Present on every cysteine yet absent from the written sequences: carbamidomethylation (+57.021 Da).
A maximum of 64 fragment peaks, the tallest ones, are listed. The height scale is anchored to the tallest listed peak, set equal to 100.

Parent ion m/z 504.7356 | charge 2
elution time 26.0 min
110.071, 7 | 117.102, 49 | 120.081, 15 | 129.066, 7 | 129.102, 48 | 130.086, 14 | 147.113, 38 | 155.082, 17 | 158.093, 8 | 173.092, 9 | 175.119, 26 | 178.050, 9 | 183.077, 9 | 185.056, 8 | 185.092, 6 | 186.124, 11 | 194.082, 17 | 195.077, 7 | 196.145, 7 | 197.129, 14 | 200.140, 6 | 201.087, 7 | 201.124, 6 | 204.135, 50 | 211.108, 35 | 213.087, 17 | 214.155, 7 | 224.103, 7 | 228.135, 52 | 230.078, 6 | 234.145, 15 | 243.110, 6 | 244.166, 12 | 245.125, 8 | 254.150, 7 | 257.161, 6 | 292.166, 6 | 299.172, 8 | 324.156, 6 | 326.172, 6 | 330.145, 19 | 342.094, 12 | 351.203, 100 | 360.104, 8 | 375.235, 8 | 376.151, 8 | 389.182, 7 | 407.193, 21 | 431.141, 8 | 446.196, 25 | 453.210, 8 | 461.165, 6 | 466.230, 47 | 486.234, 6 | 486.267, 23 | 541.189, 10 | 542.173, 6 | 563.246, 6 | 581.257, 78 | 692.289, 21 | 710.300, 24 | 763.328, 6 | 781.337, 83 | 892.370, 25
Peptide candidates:
- VQAEN[Deamidated]DFGK (prob. 99%)
Molecular formula: C43H65N11O17; Precursor error: +0.7 ppm; Intensity explained: 64%; From protein: Neurofascin (NFASC, O94856); Residues: 801-809; Order taken from the database: V1-Q2
Ions assigned:
y3	351.203
y7	781.337
y5	581.257
b2	228.135
y2	204.135
y1-H2O	129.102
y4	466.230
y1	147.113
b2-NH3	211.108
y8-H2O²⁺	446.196
y8-NH3	892.370
y6	710.300
y6-H2O	692.289
F immonium	120.081
y1-NH3	130.086
internal EN[Deamidated]D-H2O	342.094
y2-H2O	186.124
internal AE-H2O	183.077
internal AE-CO	173.092
b3	299.172
internal EN[Deamidated]D	360.104
internal AEN[Deamidated]D	431.141
internal AE	201.087
a2	200.140
y7-H2O	763.328
y5-H2O	563.246

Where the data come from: Sample organism: Homo sapiens. Conditions of this sample: clinical group: histologically normal; time: adult; material: frontal cortex; extract: basic reversed-phase peptide fractionation; method: basic reversed-phase fractionation, LTQ Orbitrap Elite; fraction: 11. enzyme=trypsin. The peptide ions were fragmented by HCD.